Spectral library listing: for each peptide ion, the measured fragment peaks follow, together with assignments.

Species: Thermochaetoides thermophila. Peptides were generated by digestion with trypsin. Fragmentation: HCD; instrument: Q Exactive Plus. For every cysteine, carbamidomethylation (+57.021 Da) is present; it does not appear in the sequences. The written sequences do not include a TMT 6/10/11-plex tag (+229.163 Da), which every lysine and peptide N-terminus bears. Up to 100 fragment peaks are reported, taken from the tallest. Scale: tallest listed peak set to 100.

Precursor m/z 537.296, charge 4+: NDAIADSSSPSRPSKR
110.071(16)
149.044(8)
167.055(20)
168.055(8)
173.463(11)
173.472(11)
175.118(12) "y1"
214.154(8)
223.063(10)
230.170(32) "intact tag"
239.094(11)
240.094(6)
248.180(22)
281.050(7)
282.050(7)
299.061(97)
300.061(100)
301.058(9)
301.207(7)
314.191(8)
345.976(8)
358.734(7) "y4++"
359.028(10)
360.027(17)
376.274(12)
415.035(22)
416.036(53)
416.233(44)
417.034(7)
439.918(49) "y10+++"
455.739(42)
459.243(27) "b2"
463.306(21)
478.262(8) "y11+++"
480.596(10)
486.902(7)
490.316(11)
498.286(19)
501.937(18) "y12+++"
502.273(20) "y12+++ iso1"
502.894(19)
503.925(8)
504.107(31)
508.233(9)
511.816(25)
520.315(8) "y7-NH3++"
521.770(9)
522.018(71)
522.268(19)
523.255(8)
525.292(9)
526.044(9)
528.827(19) "y7++"
530.275(94) "b3"
532.793(17) "prec-H2O++++"
533.042(23) "prec-NH3++++"
533.517(10)
555.277(17)
572.343(10) "y8++"
574.303(20)
588.281(14)
597.354(33)
597.839(81)
607.347(12) "y9-NH3++"
612.286(7)
615.366(6) "a4"
615.857(26) "y9++"
623.807(8)
627.378(9)
631.867(6)
632.353(6)
643.361(45) "b4"
645.332(6)
646.288(11)
648.383(7)
650.863(9) "y10-NH3++"
655.352(13)
658.021(13) "b15+++"
659.374(45) "y10++"
663.681(12)
664.018(18)
688.328(18)
690.873(14)
707.883(9) "y11-H2O++"
708.376(19) "y11-NH3++"
710.407(6)
714.395(9) "b5"
716.888(48) "y11++"
718.382(13)
719.885(8)
726.387(30)
726.890(68)
728.393(61)
743.403(9) "y12-H2O++"
743.895(17) "y12-NH3++"
752.406(64) "y12++"
808.946(6) "y13++"
813.421(15)
829.426(32) "b6"
1931.515(6)
Confidence: 99%

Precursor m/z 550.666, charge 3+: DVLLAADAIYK
120.080(1)
136.075(5) "imm Y"
143.081(3) "internal AA"
157.133(3) "internal LA-CO"
167.055(1)
173.462(2)
173.471(3)
175.118(1)
185.128(2) "internal LA"
187.071(3) "internal AD"
225.042(1)
230.169(5) "intact tag"
239.094(5)
249.159(2)
258.108(14) "internal AAD"
270.172(2) "y2++"
299.061(1)
325.186(1)
329.144(1) "internal AADA"
335.720(7)
345.196(2) "b1"
370.738(1)
371.194(3) "internal LAAD"
371.238(16)
375.273(1)
376.275(31) "y1"
377.723(1)
406.757(3)
416.268(1) "a2"
444.264(6) "b2"
464.269(1)
535.295(1)
538.335(3)
539.338(100) "y2"
556.347(1)
557.348(33) "b3"
642.436(2) "a4"
652.422(20) "y3"
669.429(3)
670.432(54) "b4"
713.475(1) "a5"
723.459(7) "y4"
740.467(1)
741.469(29) "b5"
793.354(1)
812.506(6) "b6"
838.486(6) "y5"
909.525(3) "y6"
927.533(28) "b7"
998.570(22) "b8"
1111.654(1) "b9"
Confidence: 99%

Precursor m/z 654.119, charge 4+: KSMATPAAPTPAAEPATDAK
141.102(14) "internal PA-CO"
169.097(24) "internal PA"
171.112(4) "internal TP-CO"
173.091(2) "internal AT"
173.466(5)
175.119(3)
181.097(5) "internal TP-H2O"
199.107(5) "internal TP"
201.087(5) "internal AE"
230.170(9) "intact tag"
240.134(18) "internal PAA"
248.180(4)
252.134(4) "internal ATP-H2O"
270.144(6) "internal ATP"
272.172(3)
278.149(2)
323.170(2)
326.683(3)
335.689(2)
341.181(6) "internal ATPA"
367.197(6) "internal APTP"
369.176(16) "internal PAAE"
375.234(3)
376.275(16) "y1"
383.225(2)
385.171(4) "internal PATD"
407.236(11) "y6-H2O++"
416.241(24) "y6++"
420.223(4)
438.233(5) "internal PAAPT"
447.312(32) "y2"
480.289(2) "b5-H2O++"
489.295(16) "b5++"
489.955(2)
490.261(4)
498.621(4)
522.636(2)
528.304(2)
549.266(3)
559.343(4)
562.339(21) "y3"
567.277(4) "internal PTPAAE"
572.840(4)
573.340(38) "b7++"
583.338(4)
594.862(6)
600.321(2) "y10++"
602.302(3)
608.357(7)
608.859(100) "b8++"
612.665(2)
612.994(4)
618.668(13)
619.002(19)
645.373(3) "y4-H2O"
645.865(3)
652.361(4)
657.382(5) "b9++"
660.367(3)
662.383(2)
663.386(34) "y4"
668.874(5)
669.376(6)
670.372(11)
685.895(8)
693.912(5)
698.401(2)
698.904(19) "b10-H2O++"
707.408(4)
707.909(57) "b10++"
734.424(17) "y5"
743.402(3)
783.457(4)
791.954(8) "b12++"
813.467(5) "y6-H2O"
827.474(5) "b13++"
830.481(3)
831.476(70) "y6"
845.421(5)
854.430(2)
854.497(3)
871.454(3)
876.538(4) "b4"
891.995(4) "b14++"
942.510(3) "y7-H2O"
947.538(2)
960.515(5) "y7"
961.530(3)
977.585(14) "b5"
983.536(2)
1000.499(4)
1031.556(4) "y8"
1071.541(4)
1117.679(2) "a7"
1145.675(8) "b7"
1149.611(2)
1150.610(6)
1188.718(2) "a8"
1216.711(21) "b8"
1414.809(3) "b10"
Confidence: 99%